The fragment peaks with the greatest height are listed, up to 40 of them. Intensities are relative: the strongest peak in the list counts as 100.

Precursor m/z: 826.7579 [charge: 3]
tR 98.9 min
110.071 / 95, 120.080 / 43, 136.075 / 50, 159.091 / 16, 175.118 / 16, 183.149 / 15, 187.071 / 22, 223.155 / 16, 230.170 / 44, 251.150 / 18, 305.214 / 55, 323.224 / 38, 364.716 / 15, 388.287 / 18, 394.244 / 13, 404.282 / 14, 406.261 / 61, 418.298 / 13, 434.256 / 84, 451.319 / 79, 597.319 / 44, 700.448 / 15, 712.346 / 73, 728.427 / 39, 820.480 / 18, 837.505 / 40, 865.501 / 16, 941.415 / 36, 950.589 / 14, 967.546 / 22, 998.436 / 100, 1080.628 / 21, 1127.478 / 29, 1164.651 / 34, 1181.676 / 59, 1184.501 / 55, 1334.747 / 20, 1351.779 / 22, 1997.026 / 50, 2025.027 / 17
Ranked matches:
  [TMTpro]-EYDDNGEGITIFRPLHLAN | very high
Share of listed intensity explained: 72%; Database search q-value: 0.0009; Protein match: Protein disulfide-isomerase A3 (Pdia3, P27773); Protein's organism: Mus musculus; Peptide ends: one end was not made by the enzyme
Fragment ions:
110.071: imm H
120.080: imm F
136.075: imm Y
187.071: y_2-NH3
223.155: internal LH-CO
251.150: internal LH
305.214: tag ion
406.261: a_1
434.256: b_1
597.319: b_2
712.346: b_3
820.480: y_7
941.415: b_5
967.546: y_8
998.436: b_6
1080.628: y_9
1127.478: b_7
1164.651: y_10-NH3
1181.676: y_10
1184.501: b_8
1334.747: y_12-NH3
1351.779: y_12
1997.026: a_15
2025.027: b_15

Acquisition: Species sampled: Mus musculus. Conditions of this sample: material: chondrocytes; extract: total protein (unenriched); fraction: 01. The sample was digested using trypsin. Source instrument: Orbitrap Fusion Lumos.